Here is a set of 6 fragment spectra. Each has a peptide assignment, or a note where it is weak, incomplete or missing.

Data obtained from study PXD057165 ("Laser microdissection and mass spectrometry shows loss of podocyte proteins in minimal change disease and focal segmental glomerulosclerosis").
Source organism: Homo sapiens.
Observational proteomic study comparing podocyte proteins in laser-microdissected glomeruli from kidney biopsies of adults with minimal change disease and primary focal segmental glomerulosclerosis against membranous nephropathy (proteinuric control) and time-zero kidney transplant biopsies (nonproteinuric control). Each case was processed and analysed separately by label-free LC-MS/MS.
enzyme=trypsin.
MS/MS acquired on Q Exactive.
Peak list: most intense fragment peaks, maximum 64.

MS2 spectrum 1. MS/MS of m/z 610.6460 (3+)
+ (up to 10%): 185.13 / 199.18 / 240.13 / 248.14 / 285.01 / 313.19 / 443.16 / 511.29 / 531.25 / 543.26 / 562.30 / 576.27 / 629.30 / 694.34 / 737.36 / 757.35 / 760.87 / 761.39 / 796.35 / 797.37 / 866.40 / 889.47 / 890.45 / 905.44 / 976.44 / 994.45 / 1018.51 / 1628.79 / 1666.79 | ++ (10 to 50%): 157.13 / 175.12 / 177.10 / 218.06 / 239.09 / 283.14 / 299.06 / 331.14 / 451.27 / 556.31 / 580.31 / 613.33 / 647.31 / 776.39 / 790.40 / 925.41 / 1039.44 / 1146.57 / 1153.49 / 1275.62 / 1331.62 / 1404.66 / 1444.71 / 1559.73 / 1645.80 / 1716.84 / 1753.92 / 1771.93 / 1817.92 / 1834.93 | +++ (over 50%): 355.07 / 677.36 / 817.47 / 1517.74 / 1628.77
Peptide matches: not identified

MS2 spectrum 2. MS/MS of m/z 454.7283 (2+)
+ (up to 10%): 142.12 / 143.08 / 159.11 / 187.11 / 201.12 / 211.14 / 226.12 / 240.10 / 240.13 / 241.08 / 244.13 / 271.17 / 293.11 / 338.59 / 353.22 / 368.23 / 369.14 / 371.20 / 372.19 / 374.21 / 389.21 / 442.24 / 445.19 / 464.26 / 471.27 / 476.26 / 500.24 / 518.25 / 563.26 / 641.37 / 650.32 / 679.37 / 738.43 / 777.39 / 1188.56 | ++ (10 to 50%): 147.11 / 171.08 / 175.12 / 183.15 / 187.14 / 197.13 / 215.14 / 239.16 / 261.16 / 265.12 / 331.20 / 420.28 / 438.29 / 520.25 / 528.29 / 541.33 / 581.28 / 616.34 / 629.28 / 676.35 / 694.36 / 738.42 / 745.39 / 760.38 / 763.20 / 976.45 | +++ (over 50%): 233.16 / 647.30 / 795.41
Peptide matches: {"YQ[+0.9840]NIQNK": "moderate"}
Explained peaks:
m/z 616.34: y5
m/z 261.16: y2
m/z 265.12: a2
m/z 147.11: y1
m/z 745.39: y6
m/z 520.25: b4
m/z 372.19: y3-NH3
m/z 389.21: y3
m/z 293.11: b2
m/z 371.20: y3-H2O
m/z 244.13: y2-NH3

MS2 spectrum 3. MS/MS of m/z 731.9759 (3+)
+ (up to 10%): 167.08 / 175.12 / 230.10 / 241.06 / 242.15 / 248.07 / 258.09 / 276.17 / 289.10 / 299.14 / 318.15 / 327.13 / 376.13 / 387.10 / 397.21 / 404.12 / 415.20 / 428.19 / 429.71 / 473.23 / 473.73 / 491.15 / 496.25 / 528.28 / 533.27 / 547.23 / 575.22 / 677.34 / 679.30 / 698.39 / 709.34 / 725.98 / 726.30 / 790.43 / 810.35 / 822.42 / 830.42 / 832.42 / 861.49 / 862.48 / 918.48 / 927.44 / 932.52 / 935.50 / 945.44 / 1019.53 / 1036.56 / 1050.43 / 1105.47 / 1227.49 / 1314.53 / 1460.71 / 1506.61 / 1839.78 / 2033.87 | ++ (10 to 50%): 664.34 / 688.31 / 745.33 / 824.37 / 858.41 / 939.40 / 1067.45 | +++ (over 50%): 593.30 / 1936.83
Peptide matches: {"C[+57.0215]PPGYIGLSC[+57.0215]QDC[+57.0215]APGYTR and a sodium ion in place of a proton (+21.982 Da), position not fixed by the fragments": "strong"}
Species: Homo sapiens
Explained peaks:
m/z 593.30: y5
m/z 1936.83: y17
m/z 824.37: y7
m/z 858.41: b8
m/z 664.34: y6
m/z 745.33: b7
m/z 688.31: b6
m/z 945.44: b9
m/z 2033.87: y18
m/z 575.22: b5
m/z 496.25: y4
m/z 1839.78: y16
m/z 276.17: y2
m/z 230.10: a2
m/z 1506.61: y13
m/z 927.44: b9-H2O
m/z 726.30: parent-NH3(3+)
m/z 175.12: y1
m/z 528.28: int PPGYI
m/z 248.07: int SC[+57.0215]
m/z 318.15: int PGY
m/z 258.09: b2
m/z 289.10: int C[+57.0215]Q
m/z 810.35: y14(2+)
m/z 725.98: parent-H2O(3+)
m/z 830.42: a8
m/z 376.13: int SC[+57.0215]Q
m/z 547.23: a5
m/z 1105.47: b10

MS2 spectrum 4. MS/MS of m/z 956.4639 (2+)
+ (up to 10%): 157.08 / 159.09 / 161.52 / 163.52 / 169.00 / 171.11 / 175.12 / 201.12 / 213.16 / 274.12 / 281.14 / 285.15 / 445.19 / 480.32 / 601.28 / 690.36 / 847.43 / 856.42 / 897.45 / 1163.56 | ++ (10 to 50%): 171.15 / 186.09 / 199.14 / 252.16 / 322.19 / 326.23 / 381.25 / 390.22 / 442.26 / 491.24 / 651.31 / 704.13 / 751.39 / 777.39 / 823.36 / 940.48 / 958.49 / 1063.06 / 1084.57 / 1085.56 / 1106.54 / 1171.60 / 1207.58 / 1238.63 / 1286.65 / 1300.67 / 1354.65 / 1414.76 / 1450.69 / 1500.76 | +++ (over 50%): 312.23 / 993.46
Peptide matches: {"GQVC[+57.0215]IFTIGIGN[+0.9840]DVDFR": "strong"}
Bond coverage: 11 of 16
Species: Homo sapiens
Explained peaks:
m/z 993.46: y9
m/z 322.19: y2
m/z 1354.65: y12
m/z 1106.54: y10
m/z 1207.58: y11
m/z 958.49: b9-H2O
m/z 186.09: b2
m/z 823.36: y7
m/z 651.31: y5
m/z 445.19: b4
m/z 175.12: y1
m/z 285.15: b3

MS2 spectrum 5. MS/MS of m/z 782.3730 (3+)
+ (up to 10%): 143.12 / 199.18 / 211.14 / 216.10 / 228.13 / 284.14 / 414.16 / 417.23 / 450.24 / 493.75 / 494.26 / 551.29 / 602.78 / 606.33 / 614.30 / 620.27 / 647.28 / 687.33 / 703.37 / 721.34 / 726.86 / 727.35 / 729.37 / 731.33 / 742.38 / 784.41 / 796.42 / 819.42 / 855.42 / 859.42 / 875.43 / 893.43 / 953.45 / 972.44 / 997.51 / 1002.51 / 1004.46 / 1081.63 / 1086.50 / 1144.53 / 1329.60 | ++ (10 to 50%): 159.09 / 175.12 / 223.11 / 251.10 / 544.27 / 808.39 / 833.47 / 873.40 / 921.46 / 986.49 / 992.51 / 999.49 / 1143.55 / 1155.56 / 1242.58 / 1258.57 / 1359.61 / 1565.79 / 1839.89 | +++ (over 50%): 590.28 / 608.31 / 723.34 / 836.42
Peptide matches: {"SK[+14.0157]STGDPWLTDGSYLDGTGFAR": "moderate", "SKSTGD[+14.0157]PWLTDGSYLDGTGFAR": "very weak"}
Same sequence; the site is what is uncertain.
Species: Homo sapiens
Explained peaks for the first candidate:
m/z 608.31: y6
m/z 723.34: y7
m/z 836.42: y8
m/z 590.28: b6
m/z 873.40: b8
m/z 1359.61: y13
m/z 999.49: y9
m/z 986.49: b9
m/z 175.12: y1
m/z 1258.57: y12
m/z 1143.55: y11
m/z 159.09: Imm-W
m/z 251.10: int SY
m/z 544.27: b10(2+)
m/z 223.11: int SY-CO
m/z 551.29: y5
m/z 284.14: int PW
m/z 450.24: y4
m/z 1329.60: b13-NH3
m/z 687.33: b7
m/z 494.26: b9(2+) isotope
m/z 216.10: int GTG
m/z 493.75: b9(2+)

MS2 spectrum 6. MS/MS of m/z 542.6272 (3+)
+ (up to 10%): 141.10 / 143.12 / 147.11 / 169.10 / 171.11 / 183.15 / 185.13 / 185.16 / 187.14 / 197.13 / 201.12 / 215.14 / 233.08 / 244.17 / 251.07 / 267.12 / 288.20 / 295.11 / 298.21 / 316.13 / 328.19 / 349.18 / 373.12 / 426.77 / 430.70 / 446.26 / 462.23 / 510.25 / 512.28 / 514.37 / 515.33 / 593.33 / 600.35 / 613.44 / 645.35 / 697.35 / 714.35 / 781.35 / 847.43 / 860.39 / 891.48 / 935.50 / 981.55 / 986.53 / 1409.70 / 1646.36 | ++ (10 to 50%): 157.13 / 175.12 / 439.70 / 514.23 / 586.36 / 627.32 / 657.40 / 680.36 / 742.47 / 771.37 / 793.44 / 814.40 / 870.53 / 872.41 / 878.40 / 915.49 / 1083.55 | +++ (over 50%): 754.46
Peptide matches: {"M[+15.9949]AAE[-18.0106]ILSGTPAAVQLR": "moderate", "M[+15.9949]AAEILS[-18.0106]GTPAAVQLR": "very weak", "M[+15.9949]AAEILSGT[-18.0106]PAAVQLR": "very weak"}
Same sequence; the site is what is uncertain.
Species: Homo sapiens
Explained peaks for the first candidate:
m/z 754.46: y7
m/z 514.23: b5
m/z 657.40: y6
m/z 586.36: y5
m/z 627.32: b6
m/z 872.41: b9
m/z 175.12: y1
m/z 771.37: b8
m/z 714.35: b7
m/z 143.12: int AV-CO
m/z 446.26: y13(3+)
m/z 201.12: int LS
m/z 515.33: y4
m/z 171.11: int AV
m/z 288.20: y2
m/z 169.10: int PA
m/z 981.55: y10-H2O
m/z 141.10: int PA-CO